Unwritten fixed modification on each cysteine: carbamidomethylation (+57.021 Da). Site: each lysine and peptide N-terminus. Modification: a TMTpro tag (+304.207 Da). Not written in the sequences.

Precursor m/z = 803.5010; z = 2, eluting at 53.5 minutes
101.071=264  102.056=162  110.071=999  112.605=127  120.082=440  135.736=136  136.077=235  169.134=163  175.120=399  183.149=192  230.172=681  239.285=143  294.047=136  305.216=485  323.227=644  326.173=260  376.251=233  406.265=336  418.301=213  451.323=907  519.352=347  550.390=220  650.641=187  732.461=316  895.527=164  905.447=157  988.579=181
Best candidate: TLVNYFLK [99%]
Formula: C65[13C]14H126N12[15N]4O18
Explained intensity: 39%
Bond coverage: 6 of 7
Protein match: Lysosomal alpha-mannosidase (Man2b1, O09159)
Taxon: Mus musculus
Observed mass: 1604.987 Da
Order not fixed by the main ion series: F6-L7
Peak assignments: {"120.082": "Imm-F", "136.077": "Imm-Y", "305.216": "cleaved tag", "406.265": "b1", "451.323": "y1", "519.352": "b2", "732.461": "b4", "895.527": "b5", "988.579": "y5"}

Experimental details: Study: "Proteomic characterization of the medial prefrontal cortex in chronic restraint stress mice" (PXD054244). Organism of origin: Mus musculus. The peptides come from proteins digested with trypsin. Data were collected on Orbitrap Fusion Lumos.